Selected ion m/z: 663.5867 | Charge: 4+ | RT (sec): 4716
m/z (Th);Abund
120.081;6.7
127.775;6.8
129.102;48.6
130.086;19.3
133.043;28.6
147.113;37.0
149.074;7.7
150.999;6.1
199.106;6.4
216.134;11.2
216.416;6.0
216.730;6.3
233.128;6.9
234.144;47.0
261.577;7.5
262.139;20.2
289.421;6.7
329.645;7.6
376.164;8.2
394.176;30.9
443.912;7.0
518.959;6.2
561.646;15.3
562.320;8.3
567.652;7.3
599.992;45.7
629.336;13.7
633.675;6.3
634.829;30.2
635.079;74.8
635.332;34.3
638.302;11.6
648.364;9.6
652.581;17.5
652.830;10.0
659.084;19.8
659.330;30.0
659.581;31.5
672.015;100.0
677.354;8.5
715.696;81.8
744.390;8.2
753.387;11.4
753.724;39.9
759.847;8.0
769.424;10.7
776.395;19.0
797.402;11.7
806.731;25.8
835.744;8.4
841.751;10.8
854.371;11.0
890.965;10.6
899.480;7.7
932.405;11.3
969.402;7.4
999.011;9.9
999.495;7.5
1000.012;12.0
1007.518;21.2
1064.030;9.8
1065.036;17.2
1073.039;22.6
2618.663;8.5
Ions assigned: 147.113: y1+ | 234.144: y2+ | 394.176: y3+ | 638.302: y5+ | 854.371: y7+ | 969.402: y8+ | 634.829: y21++++ | 518.959: b13+++ | 561.646: b14+++ | 899.480: b15++ | 599.992: b15+++ | 1007.518: b17++ | 672.015: b17+++ | 1073.039: b18++ | 715.696: b18+++ | 753.387: b19+++ | 806.731: b20+++ | 835.744: b21+++ | 129.102: y1-H2O+ | 130.086: y1-NH3+ | 216.134: y2-H2O+ | 376.164: y3-H2O+ | 648.364: b11-NH3++ | 769.424: b13-NH3++ | 890.965: b15-NH3++ | 999.011: b17-NH3++ | 1064.030: b18-H2O++ | 659.084: precursor-H2O++++ | 659.330: precursor-NH3++++ | 133.043: immonium C(cam) | 635.079: y21++++ M+1 | 635.332: y21++++ M+2 | 659.581: precursor-NH3++++ M+1
Possible peptides:
- DSQRRLTLSRVLEQDSEMIC(+57.02)SK (90%)
Molecular formula: C107H187N35O39S2 | Mass error: +0.4 ppm | Explained intensity: 73% | Bonds covered: 9 of 21 | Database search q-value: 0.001 | Protein: mitogen-activated protein kinase kinase kinase (LOC113497144, A0A7E5VVH1) | Organism: Trichoplusia ni | Observed mass: 2650.318 Da | Residues the ladder does not order: S2-E13, S16-E17

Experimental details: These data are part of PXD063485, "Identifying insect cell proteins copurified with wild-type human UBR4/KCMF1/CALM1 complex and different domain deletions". Sample species: Trichoplusia ni. Conditions of this sample: strain: High Five cells; material: purified recombinant human UBR4/KCMF1/CALM1 complex with copurified insect proteins; extract: HisTrap affinity and size-exclusion purification. The enzyme used for digestion was trypsin. Measured on Orbitrap Exploris 480 (HCD).